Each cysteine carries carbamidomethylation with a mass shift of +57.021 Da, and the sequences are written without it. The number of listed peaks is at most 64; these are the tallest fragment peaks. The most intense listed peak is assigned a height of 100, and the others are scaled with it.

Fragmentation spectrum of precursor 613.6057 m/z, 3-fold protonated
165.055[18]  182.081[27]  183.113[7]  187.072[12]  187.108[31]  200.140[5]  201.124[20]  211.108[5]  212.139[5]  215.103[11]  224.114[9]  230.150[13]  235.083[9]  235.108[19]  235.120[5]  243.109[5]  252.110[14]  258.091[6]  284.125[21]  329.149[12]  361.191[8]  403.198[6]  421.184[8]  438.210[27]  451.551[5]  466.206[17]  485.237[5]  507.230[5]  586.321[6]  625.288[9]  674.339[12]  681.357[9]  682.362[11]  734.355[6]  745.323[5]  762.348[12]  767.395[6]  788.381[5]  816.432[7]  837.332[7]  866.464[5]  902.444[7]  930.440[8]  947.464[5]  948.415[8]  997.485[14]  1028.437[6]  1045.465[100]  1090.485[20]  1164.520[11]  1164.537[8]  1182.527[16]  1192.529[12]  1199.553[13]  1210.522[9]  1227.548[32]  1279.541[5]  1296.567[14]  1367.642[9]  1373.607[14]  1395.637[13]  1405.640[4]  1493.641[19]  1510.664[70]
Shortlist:
* DVNHPCNPRHPADFY - 99%
Modifications: only the fixed ones; Monoisotopic mass: 1837.7955 Da; Error: -0.1 ppm; Explained intensity: 46%; Bonds covered: 9 of 14; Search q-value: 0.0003; Taxon: Caenorhabditis elegans; Neutral mass: 1837.795 Da
Peak labels:
165.055[18] [none]  182.081[27] [y1]  183.113[7] [none]  187.072[12] [none]  187.108[31] [a2]  200.140[5] [none]  201.124[20] [none]  211.108[5] [none]  212.139[5] [none]  215.103[11] [b2]  224.114[9] [none]  230.150[13] [none]  235.083[9] [none]  235.108[19] [none]  235.120[5] [none]  243.109[5] [none]  252.110[14] [none]  258.091[6] [none]  284.125[21] [internal-PAD]  329.149[12] [b3]  361.191[8] [none]  403.198[6] [none]  421.184[8] [internal-HPAD]  438.210[27] [a4]  451.551[5] [none]  466.206[17] [b4]  485.237[5] [none]  507.230[5] [none]  586.321[6] [none]  625.288[9] [internal-PCNPR]  674.339[12] [internal-PRHPAD]  681.357[9] [none]  682.362[11] [none]  734.355[6] [none]  745.323[5] [none]  762.348[12] [internal-PCNPRH]  767.395[6] [none]  788.381[5] [none]  816.432[7] [none]  837.332[7] [b7]  866.464[5] [none]  902.444[7] [none]  930.440[8] [none]  947.464[5] [none]  948.415[8] [none]  997.485[14] [none]  1028.437[6] [none]  1045.465[100] [none]  1090.485[20] [b9]  1164.520[11] [none]  1164.537[8] [none]  1182.527[16] [none]  1192.529[12] [none]  1199.553[13] [a10]  1210.522[9] [b10-NH3]  1227.548[32] [b10]  1279.541[5] [none]  1296.567[14] [none]  1367.642[9] [a12]  1373.607[14] [y11]  1395.637[13] [b12]  1405.640[4] [none]  1493.641[19] [b13-NH3]  1510.664[70] [b13]

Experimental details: Material from Caenorhabditis elegans was analysed. The sample: strain: syp-4::ha(ie29); gfp::cosa-1(meIs8); genotype: HA-tagged SYP-4, GFP-tagged COSA-1; material: meiotic nuclei from germline; time: young adult (48 hours after L1); medium: peptone-enriched nematode growth medium with E. coli OP50; treatment: bait: anti-HA antibody (SYP-4::HA); extract: anti-HA immunoprecipitation, in-gel digestion. Proteolytic enzyme: chymotrypsin.